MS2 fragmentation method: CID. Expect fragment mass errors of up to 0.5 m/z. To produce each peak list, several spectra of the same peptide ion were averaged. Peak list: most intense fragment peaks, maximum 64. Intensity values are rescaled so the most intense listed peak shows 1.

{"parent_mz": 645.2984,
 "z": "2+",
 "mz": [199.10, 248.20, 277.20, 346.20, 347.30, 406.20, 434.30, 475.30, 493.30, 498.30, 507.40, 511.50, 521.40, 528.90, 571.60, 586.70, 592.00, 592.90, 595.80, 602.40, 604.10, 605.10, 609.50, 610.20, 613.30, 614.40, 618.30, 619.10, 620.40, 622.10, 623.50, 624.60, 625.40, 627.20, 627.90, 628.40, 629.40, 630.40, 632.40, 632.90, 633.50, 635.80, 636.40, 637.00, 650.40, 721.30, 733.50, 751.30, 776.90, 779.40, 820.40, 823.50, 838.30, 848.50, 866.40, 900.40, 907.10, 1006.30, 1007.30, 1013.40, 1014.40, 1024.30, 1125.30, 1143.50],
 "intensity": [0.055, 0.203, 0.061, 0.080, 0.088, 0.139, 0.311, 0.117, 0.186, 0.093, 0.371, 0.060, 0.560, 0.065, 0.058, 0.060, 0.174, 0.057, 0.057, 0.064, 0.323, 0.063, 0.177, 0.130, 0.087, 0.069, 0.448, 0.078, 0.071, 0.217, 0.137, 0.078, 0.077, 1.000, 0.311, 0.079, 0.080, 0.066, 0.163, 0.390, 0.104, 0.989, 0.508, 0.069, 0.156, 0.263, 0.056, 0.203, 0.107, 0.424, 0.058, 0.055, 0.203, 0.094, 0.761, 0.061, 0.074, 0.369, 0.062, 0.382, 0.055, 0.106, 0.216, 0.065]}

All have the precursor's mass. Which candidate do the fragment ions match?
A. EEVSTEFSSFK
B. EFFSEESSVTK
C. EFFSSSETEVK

B, EFFSEESSVTK.

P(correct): 99%
Fragment annotation: 248.20 [y2] | 347.30 [y3] | 434.30 [y4] | 521.40 [y5] | 650.40 [y6] | 779.40 [y7] | 866.40 [y8] | 1013.40 [y9] | 507.40 [y9^2] | 277.20 [b2] | 1143.50 [b10] | 632.40 [y6-18] | 848.50 [y8-18] | 498.30 [y9-18^2] | 406.20 [b3-18] | 493.30 [b4-18] | 751.30 [b6-18] | 838.30 [b7-18] | 635.80 [prec-18^2] | 1014.40 [y9 13C]